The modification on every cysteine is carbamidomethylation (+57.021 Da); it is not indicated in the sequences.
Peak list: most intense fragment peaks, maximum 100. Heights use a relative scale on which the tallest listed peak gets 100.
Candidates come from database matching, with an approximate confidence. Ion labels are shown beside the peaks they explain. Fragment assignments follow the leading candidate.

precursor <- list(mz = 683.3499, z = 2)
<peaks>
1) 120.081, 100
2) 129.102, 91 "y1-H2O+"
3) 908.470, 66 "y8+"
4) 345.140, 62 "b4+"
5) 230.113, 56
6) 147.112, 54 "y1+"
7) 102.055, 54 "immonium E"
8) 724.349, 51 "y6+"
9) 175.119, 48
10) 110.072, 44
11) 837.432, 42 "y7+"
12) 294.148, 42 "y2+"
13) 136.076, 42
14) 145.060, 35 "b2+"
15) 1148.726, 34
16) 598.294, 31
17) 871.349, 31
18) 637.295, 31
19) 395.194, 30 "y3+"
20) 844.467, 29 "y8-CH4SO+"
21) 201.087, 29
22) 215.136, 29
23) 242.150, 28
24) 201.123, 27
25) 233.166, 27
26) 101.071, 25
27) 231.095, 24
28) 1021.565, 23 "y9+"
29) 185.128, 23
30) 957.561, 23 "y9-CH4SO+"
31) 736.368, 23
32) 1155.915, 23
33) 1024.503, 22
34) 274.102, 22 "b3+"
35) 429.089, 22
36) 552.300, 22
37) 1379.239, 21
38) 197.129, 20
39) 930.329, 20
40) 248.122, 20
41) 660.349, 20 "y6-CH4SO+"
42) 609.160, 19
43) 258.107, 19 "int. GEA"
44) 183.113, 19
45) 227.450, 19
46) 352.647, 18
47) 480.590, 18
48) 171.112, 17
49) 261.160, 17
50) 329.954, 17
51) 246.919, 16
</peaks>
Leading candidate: SGEALAISELTM(+15.99)K
Conf.: firm, 99%
Also possible: none close
Mods: oxidation on M12; Formula: C57H100N14O22S; Calculated monoisotopic mass: 1364.6857 Da; Precursor error: -0.4 ppm; Bonds covered: 9 of 12; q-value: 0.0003; Protein: Acyl-acyl carrier protein thioesterase ATL3, chloroplastic (ALT3, Q8W583); Location: 101-113; Taxon: Arabidopsis thaliana; Measured neutral mass: 1364.685 Da; Order not fixed by the main ion series: S1-G2, S8-L10

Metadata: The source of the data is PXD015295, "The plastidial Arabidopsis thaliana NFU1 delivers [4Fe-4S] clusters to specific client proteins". Organism(s): Arabidopsis thaliana. Protein cleavage by trypsin. MS/MS acquired on Q Exactive. Where isotope peaks gave a fragment's charge, it was converted to its singly charged m/z.